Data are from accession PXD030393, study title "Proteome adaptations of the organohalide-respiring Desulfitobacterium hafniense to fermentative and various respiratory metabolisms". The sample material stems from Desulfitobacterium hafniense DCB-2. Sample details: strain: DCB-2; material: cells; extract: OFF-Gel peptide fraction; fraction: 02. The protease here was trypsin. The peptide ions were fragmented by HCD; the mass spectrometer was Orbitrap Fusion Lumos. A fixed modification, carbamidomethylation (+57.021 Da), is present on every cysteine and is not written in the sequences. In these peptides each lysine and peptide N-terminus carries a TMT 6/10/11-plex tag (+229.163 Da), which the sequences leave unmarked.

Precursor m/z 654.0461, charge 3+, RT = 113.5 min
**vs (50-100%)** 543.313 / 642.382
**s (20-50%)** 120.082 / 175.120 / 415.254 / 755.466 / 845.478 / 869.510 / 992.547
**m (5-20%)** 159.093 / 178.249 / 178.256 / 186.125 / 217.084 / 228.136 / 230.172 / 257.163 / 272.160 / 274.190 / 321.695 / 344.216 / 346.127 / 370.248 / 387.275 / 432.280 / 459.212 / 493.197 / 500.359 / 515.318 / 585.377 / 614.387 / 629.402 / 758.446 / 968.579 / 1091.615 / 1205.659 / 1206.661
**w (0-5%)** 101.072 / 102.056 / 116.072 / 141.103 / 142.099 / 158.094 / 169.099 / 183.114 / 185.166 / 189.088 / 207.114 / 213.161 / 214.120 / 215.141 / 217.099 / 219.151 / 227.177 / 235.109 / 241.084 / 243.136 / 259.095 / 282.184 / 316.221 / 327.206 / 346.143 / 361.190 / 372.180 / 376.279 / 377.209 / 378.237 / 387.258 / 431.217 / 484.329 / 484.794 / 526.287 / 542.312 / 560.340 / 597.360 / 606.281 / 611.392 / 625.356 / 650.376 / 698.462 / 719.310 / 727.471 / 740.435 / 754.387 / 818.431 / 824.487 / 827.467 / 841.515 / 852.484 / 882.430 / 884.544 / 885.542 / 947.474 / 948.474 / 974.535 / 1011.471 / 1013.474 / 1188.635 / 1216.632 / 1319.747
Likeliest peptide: NAQVINVFSEEILVR 99%
Mods: only the fixed ones
Calculated mass: 1959.0992 Da
Matched intensity: 84%
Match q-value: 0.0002
Source protein: Adenine deaminase (ade, B8FPU4)
Residues: 25-39
Organism: Desulfitobacterium hafniense
Precursor neutral mass: 1959.116 Da
Ion assignments: 175.120 y1+, 274.190 y2+, 387.275 y3+, 500.359 y4+, 629.402 y5+, 758.446 y6+, 845.478 y7+, 992.547 y8+, 1091.615 y9+, 1205.659 y10+, 344.216 b1+, 415.254 b2+, 543.313 b3+, 642.382 b4+, 755.466 b5+, 869.510 b6+, 968.579 b7+, 158.094 y1-NH3+, 257.163 y2-NH3+, 370.248 y3-NH3+, 611.392 y5-H2O+, 740.435 y6-H2O+, 827.467 y7-H2O+, 974.535 y8-H2O+, 1188.635 y10-NH3+, 526.287 b3-NH3+, 625.356 b4-NH3+, 852.484 b6-NH3+, 316.221 a1+, 387.258 a2+, 515.318 a3+, 614.387 a4+, 727.471 a5+, 841.515 a6+, 185.166 internal VI-CO, 186.125 internal NV-CO, 189.088 internal SE-CO, 207.114 internal FS-CO, 213.161 internal VI, 214.120 internal NV, 215.141 internal EI-CO, 217.084 internal SE, 217.099 internal FS-H2O, 227.177 internal IL, 228.136 internal QV, 235.109 internal FS, 241.084 internal EE-H2O, 243.136 internal EI, 259.095 internal EE, 327.206 internal VIN, 346.127 internal SEE, 361.190 internal NVF, 372.180 internal EEI, 459.212 internal SEEI, 493.197 internal FSEE, 101.072 immonium Q, 102.056 immonium E, 120.082 immonium F, 230.172 cleaved tag, 1206.661 y10+ M+1